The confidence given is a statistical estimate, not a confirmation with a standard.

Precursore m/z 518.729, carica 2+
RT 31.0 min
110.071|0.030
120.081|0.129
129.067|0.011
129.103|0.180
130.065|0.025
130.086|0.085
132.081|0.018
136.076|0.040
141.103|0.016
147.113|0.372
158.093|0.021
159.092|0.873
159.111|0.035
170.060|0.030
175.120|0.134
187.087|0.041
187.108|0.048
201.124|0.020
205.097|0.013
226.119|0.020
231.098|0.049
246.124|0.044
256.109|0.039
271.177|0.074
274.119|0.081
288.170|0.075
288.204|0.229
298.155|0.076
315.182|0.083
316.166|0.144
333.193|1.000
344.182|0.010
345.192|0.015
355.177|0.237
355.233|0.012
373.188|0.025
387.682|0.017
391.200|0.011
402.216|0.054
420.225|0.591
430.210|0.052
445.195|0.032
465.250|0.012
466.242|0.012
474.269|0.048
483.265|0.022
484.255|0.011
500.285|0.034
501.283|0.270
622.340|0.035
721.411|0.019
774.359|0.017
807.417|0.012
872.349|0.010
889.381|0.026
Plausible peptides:
* FDGDHGNFK (highly likely, 90%)
Elemental formula: C46H61N13O15
Calculated mass: 1035.4410 Da
Bond coverage: 4 of 8
Protein: Juvenile hormone binding protein (brP2095, Q402D4)
Precursor neutral mass: 1035.443 Da
Matched peaks: 110.071: immonium H, 120.081: immonium F, 129.103: y1-H2O, 130.086: y1-NH3, 147.113: y1, 387.682: y7 2+, 391.200: y3-NH3, 445.195: y8 2+, 465.250: y4, 774.359: y7, 872.349: b8-H2O, 889.381: y8

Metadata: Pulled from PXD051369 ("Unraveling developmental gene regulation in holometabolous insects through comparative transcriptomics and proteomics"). Sample species: Bombyx mori. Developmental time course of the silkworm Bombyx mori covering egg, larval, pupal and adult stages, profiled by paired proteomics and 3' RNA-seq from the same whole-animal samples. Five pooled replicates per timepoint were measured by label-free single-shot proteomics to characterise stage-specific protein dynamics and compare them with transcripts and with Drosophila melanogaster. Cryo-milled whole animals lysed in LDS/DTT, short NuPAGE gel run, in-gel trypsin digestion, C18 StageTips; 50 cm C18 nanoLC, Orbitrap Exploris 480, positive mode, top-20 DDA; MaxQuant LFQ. Experimental condition: material: whole animal; time: pupa, day 3 post-pupation; stage: pupa. Proteins were subjected to digestion with trypsin. The measurements used Orbitrap Exploris 480 as the mass spectrometer and HCD for fragmentation.